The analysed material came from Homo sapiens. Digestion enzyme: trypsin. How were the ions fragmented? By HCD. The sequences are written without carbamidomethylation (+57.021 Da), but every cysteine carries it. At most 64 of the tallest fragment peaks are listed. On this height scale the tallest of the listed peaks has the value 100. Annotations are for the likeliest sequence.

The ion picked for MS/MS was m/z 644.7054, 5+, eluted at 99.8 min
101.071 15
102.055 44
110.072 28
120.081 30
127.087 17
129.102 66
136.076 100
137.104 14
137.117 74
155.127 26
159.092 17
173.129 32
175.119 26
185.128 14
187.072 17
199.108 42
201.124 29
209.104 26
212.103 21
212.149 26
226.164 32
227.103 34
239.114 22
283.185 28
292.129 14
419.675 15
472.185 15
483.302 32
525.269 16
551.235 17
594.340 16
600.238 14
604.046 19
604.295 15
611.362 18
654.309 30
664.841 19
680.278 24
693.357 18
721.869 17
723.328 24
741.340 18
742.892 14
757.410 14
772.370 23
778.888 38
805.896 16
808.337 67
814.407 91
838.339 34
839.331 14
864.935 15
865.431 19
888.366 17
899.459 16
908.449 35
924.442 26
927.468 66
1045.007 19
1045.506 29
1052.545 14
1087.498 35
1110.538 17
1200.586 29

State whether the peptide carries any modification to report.
None.

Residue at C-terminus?
R, arginine.

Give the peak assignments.
102.055: Imm-E, 110.072: Imm-H, 120.081: Imm-F, 175.119: y1, 209.104: b2, 472.185: int PNME, 551.235: b5, 664.841: y10++, 680.278: b6, 693.357: y5, 772.370: y20+++, 805.896: y13-NH3++, 808.337: b8, 814.407: y13++, 864.935: y14++, 865.431: y14++ isotope, 888.366: b9-NH3, 899.459: y15-H2O++, 908.449: y15++, 927.468: y7, 1045.007: y18++, 1045.506: y18++ isotope, 1087.498: y8, 1200.586: y9

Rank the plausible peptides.
1. AHPNMEAGPPESGESTDALKLCPHEEFLR - 99%

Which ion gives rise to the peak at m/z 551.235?
Identity of m/z 551.235: b5 - the first 5 residues (AHPNM), charge 1+.

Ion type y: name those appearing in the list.
y1, y5, y7, y8, y9, y10, y13, y14, y15, y18 and y20.